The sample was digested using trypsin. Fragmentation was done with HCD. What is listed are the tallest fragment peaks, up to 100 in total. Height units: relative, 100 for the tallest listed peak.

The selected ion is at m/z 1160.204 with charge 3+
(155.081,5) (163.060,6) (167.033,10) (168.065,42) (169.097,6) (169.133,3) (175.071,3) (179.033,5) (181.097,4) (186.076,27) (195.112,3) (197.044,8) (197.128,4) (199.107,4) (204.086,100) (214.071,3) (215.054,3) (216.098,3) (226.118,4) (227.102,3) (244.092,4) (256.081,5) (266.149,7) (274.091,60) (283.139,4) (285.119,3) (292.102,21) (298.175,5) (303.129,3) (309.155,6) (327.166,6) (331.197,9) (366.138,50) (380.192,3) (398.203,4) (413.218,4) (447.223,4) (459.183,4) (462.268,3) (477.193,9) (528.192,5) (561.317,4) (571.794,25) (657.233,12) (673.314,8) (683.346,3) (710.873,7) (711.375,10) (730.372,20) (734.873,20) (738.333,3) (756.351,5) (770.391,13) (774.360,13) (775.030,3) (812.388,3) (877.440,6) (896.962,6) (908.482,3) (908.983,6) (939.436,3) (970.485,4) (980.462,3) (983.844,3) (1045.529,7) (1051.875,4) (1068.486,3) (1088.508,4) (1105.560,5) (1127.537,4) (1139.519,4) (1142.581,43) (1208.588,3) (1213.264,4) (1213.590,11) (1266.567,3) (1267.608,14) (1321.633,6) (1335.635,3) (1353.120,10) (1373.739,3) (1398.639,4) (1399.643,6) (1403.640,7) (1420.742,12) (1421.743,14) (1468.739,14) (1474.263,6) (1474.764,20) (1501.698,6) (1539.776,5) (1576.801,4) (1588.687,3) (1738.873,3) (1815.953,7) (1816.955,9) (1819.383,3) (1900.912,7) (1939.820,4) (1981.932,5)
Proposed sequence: SSSSQPVTPVS(+79.97)PVWS(+79.97)PGVAPTQPPAFPTSNPSK
Certainty: 0.85
Mods: phosphorylation on S11 and phosphorylation on S15
Formula: C149H230N38O54P2
Theoretical neutral mass: 3477.5895 Da
Share of listed intensity explained: 32%
Backbone bonds with an ion: 14 of 32
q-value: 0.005
Neutral mass: 3477.590 Da
What each peak is: 1142.581 y11, 571.794 y11++, 734.873 y14++, 730.372 y7, 1468.739 y14, 774.360 b8, 770.391 y15++, 1353.120 y25++, 477.193 b5, 331.197 y3, 673.314 b7, 1403.640 y26++, 1045.529 y10, 266.149 int PPA, 877.440 y8, 309.155 int PTQ-H2O, 1501.698 y28++, 327.166 int PTQ, 896.962 y18++, 756.351 b8-H2O, 1539.776 y15, 298.175 int PVT, 1939.820 b18, 459.183 b5-H2O, 1127.537 precursor-H3PO4+++, 413.218 int PPAF, 970.485 b10, 244.092 b3-H2O, 398.203 int APTQ, 175.071 b2, 285.119 int SSQ-H2O, 1588.687 b15-H3PO4, 980.462 y19++, 303.129 int SSQ